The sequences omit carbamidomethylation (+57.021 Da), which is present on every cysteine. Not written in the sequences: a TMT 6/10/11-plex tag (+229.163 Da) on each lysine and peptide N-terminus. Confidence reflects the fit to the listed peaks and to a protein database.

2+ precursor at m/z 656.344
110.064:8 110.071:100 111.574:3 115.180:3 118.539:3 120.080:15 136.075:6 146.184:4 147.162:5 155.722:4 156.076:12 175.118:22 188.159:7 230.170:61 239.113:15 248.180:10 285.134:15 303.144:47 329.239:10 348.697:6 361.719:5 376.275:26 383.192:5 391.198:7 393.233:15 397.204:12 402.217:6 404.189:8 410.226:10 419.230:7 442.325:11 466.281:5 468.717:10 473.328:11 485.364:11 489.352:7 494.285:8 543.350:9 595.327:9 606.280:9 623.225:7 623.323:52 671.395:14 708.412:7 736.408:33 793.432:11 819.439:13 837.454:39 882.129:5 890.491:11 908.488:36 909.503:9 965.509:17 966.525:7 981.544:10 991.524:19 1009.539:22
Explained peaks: 110.07 (H immonium) | 120.08 (F immonium) | 136.08 (Y immonium) | 230.17 (tag ion) | 239.11 (internal TH) | 285.13 (y2-H2O) | 303.14 (y2) | 393.23 (b1) | 404.19 (y3) | 466.28 (a2) | 494.29 (b2) | 595.33 (a3) | 623.32 (b3) | 708.41 (a4) | 736.41 (b4) | 819.44 (b5-H2O) | 837.45 (b5) | 908.49 (b6) | 981.54 (a7) | 991.52 (b7-H2O) | 1009.54 (b7)
Plausible peptides:
1. YTEITATHF 0.99
Elemental formula: C58[13C]4H91N12[15N]O18
Monoisotopic mass: 1310.6710 Da
Bond coverage: 7 of 8
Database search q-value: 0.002
Source protein: Glycogen debranching enzyme (Agl, F8VPN4)
Protein's organism: Mus musculus
Measured neutral mass: 1310.673 Da
Order not fixed by the main ion series: H8-F9

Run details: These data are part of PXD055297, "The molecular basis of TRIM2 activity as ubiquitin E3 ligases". The study's record names Homo sapiens and Mus musculus. Conditions of this sample: method: TMT isobaric labelling, high pH reversed-phase fractionation, nanoLC-MS/MS DDA; fraction: fraction 10. The enzyme used for digestion was trypsin. MS/MS fragmentation: HCD.